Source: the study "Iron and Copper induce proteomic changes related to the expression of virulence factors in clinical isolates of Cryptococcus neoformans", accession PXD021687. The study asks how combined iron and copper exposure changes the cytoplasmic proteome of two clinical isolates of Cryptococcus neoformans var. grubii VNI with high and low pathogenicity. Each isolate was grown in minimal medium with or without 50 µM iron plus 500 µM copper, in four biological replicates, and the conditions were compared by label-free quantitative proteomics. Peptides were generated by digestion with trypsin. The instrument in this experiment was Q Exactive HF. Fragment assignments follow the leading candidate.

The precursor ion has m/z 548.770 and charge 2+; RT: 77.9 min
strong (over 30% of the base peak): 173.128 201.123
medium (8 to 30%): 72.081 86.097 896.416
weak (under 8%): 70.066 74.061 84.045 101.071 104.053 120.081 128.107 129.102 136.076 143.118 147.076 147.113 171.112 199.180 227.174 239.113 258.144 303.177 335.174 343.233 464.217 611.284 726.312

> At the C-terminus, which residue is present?
Lysine, i.e. K.

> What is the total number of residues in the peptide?
Its length is 10 residues.

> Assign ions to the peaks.
147.11: y1 +K; 335.17: y3 +GM; 464.22: y4 +E; 611.28: y5 +F; 726.31: y6 +D; 896.42: y8 +GL; 201.12: b2 +TV; 258.14: b3 +G; 129.10: y1-H2O; 74.06: a1; 173.13: a2; 143.12: internal-GL-CO; 171.11: internal-GL; 72.08: V immonium; 84.05: E-H2O immonium; 86.10: L/I immonium; 104.05: M immonium; 120.08: F immonium

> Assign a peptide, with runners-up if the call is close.
TVGLDFEGMK
Probability correct: 0.99

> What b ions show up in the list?
b2 and b3.

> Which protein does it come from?
Aspartate aminotransferase (CNAG_06088, J9W2G0), residues 185 to 194 (not unique: other genes encoding it, 1).